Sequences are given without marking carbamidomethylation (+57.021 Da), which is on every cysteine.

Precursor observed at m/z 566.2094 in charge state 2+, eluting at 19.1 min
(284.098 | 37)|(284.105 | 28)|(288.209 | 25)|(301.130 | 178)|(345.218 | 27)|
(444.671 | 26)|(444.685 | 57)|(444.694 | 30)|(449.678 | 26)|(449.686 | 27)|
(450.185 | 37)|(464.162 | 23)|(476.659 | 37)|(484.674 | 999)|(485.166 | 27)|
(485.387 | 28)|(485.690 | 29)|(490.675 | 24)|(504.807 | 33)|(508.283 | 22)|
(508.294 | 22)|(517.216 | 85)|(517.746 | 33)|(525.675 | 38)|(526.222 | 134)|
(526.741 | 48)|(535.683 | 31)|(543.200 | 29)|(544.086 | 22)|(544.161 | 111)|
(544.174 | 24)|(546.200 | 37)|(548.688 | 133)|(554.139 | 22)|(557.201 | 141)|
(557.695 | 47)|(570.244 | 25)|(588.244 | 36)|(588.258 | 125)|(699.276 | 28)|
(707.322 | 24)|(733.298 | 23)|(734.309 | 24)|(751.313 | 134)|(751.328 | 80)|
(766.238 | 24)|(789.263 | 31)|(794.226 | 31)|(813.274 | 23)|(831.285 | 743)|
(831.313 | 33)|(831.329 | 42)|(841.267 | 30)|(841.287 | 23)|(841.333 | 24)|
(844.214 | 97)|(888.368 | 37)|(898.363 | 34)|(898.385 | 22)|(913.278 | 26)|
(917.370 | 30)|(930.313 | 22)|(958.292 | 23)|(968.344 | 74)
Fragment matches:
| m/z | ion |
|---|---|
| 484.674 | y6^2 |
| 831.285 | y5 |
| 301.130 | b2 |
| 557.201 | prec-H2O^2 |
| 588.258 | y4 |
| 544.161 | b3 |
| 844.214 | b5 |
| 517.216 | prec-H3PO4^2 |
| 968.344 | y6 |
| 557.695 | prec-NH3^2 |
| 570.244 | y4-H2O |
| 544.086 | internal Y(ph)Y(ph)G |
First choice: YHY(ph)Y(ph)GIR
Match probability: 80%
Lower-ranked matches: YHY(ph)Y(ph)GLR (confidence 15%)
Mass alone cannot separate the I and L versions.
Measured neutral mass: 1130.404 Da

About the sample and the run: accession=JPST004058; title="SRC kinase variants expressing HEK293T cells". The sample material stems from Homo sapiens. Recorded for this sample: strain: HEK293T; material: cell lysate; extract: TiO2 phosphopeptide enrichment. Digest: trypsin.